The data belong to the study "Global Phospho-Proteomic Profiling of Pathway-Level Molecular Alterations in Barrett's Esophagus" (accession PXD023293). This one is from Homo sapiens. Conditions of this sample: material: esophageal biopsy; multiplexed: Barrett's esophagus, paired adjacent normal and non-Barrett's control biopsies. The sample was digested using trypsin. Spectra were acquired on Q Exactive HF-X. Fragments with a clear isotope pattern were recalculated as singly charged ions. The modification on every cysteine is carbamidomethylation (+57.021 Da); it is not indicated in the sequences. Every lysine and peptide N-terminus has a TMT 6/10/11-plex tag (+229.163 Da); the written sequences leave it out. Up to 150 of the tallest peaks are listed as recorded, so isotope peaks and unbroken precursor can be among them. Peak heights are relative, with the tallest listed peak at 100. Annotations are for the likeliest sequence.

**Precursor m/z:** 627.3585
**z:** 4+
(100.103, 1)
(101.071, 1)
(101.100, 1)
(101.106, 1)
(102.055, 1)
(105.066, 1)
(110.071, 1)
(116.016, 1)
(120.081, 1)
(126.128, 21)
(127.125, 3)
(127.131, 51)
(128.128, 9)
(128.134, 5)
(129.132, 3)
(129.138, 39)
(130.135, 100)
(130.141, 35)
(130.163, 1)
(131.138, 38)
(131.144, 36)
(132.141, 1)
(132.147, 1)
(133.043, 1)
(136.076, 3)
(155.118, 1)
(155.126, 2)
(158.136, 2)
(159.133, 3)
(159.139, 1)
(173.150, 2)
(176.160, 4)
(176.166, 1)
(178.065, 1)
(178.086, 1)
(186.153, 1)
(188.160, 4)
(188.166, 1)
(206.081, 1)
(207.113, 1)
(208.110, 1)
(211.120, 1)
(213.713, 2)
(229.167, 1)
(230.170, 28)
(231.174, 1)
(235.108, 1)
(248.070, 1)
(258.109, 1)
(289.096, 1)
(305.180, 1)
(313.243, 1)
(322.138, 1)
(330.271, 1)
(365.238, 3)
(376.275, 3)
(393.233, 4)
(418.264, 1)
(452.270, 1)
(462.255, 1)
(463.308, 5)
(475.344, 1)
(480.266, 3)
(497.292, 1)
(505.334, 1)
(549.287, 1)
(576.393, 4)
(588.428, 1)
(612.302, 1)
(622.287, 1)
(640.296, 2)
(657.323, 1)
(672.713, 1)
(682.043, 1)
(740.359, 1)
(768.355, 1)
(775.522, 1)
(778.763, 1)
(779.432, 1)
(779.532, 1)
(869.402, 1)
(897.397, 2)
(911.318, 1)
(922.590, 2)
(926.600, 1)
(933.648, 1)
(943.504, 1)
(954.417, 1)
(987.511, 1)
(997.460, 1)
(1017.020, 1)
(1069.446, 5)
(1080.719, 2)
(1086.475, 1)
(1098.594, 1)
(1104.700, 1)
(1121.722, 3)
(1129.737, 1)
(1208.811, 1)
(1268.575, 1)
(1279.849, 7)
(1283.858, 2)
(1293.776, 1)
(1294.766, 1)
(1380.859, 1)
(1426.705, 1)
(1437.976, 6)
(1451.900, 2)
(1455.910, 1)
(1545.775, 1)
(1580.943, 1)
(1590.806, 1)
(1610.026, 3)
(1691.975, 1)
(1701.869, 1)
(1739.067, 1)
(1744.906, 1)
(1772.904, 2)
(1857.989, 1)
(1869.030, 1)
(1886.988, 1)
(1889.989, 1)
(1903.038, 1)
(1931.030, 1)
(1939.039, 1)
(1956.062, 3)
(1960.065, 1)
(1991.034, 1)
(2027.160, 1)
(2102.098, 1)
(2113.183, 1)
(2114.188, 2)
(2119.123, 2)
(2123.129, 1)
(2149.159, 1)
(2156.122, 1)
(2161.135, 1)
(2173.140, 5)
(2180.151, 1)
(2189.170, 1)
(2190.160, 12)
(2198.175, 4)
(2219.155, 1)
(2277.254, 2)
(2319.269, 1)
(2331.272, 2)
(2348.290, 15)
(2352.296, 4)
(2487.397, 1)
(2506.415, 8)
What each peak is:
| m/z | ion |
|---|---|
| 376.275 | y1+ +K |
| 463.308 | y2+ +S |
| 576.393 | y3+ +L |
| 933.648 | y4+ +K |
| 1080.719 | y5+ +F |
| 1437.976 | y6+ +K |
| 1610.026 | y8+ +GD |
| 1739.067 | y9+ +E |
| 2027.160 | y11+ +CQ |
| 2114.188 | y12+ +S |
| 393.233 | b1+ +Y |
| 480.266 | b2+ +S |
| 640.296 | b3+ +C |
| 768.355 | b4+ +Q |
| 897.397 | b5+ +E |
| 954.417 | b6+ +G |
| 1069.446 | b7+ +D |
| 1426.705 | b8+ +K |
| 1931.030 | b10+ +FK |
| 682.043 | b11+++ +L |
| 462.255 | b2-H2O+ |
| 622.287 | b3-H2O+ |
| 365.238 | a1+ |
| 452.270 | a2+ |
| 612.302 | a3+ |
| 740.359 | a4+ |
| 869.402 | a5+ |
| 1903.038 | a10+ |
| 2506.415 | precursor+ |
| 101.071 | imm Q |
| 102.055 | imm E |
| 120.081 | imm F |
| 133.043 | imm C(cam) |
| 136.076 | imm Y |
| 230.170 | cleaved tag |
| 126.128 | reporter |
| 127.125 | reporter |
| 127.131 | reporter |
| 128.128 | reporter |
| 128.134 | reporter |
| 129.132 | reporter |
| 129.138 | reporter |
| 130.135 | reporter |
| 130.141 | reporter |
| 131.138 | reporter |
| 131.144 | reporter |
| 132.141 | reporter 13C |
| 132.147 | reporter 13C |
| 231.174 | cleaved tag 13C |
Putative IDs:
  YSCQEGDKFKLSK - very strong
Formula: C101[13C]16H188N22[15N]4O31S
Calculated monoisotopic mass: 2505.4073 Da
Share of listed intensity explained: 78%